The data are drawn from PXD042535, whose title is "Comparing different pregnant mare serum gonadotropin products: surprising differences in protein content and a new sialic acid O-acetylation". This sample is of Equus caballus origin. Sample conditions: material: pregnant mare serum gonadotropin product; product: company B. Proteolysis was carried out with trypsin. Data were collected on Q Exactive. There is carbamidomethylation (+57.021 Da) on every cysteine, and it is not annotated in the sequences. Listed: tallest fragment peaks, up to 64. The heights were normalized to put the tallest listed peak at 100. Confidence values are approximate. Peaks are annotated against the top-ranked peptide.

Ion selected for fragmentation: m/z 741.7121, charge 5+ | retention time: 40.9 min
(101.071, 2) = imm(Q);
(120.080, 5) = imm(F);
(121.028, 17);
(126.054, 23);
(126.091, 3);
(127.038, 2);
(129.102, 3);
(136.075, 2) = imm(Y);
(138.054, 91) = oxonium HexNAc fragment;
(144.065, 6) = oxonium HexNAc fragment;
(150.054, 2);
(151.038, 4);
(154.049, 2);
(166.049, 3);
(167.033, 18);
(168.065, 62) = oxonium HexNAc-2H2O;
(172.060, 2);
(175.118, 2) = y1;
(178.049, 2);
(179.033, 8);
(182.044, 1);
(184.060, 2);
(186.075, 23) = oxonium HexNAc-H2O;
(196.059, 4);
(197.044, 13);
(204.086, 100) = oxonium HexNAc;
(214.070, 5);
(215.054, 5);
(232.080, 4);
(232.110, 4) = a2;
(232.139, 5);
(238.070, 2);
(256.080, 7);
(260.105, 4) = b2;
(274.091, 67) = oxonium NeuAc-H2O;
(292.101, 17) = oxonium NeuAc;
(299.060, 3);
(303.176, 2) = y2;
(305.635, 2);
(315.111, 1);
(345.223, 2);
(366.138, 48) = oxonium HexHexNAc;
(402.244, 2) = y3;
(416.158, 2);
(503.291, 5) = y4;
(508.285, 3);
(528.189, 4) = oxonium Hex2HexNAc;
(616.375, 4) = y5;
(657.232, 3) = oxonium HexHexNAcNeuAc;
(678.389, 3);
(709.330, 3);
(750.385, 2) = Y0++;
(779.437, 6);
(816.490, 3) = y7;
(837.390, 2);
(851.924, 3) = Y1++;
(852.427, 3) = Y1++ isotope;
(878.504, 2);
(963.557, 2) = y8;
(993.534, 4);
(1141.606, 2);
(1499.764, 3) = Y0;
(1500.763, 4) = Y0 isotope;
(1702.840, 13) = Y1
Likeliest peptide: CVYN[+2204.7724]FSILTVQR, probable, 90%
Mods: an N-glycan of composition HexNAc4Hex5NeuAc2 on N4
Precursor mass error: -2.3 ppm
Cleavages seen: 8 of 11
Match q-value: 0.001
Species: Equus caballus
Observed mass: 3703.524 Da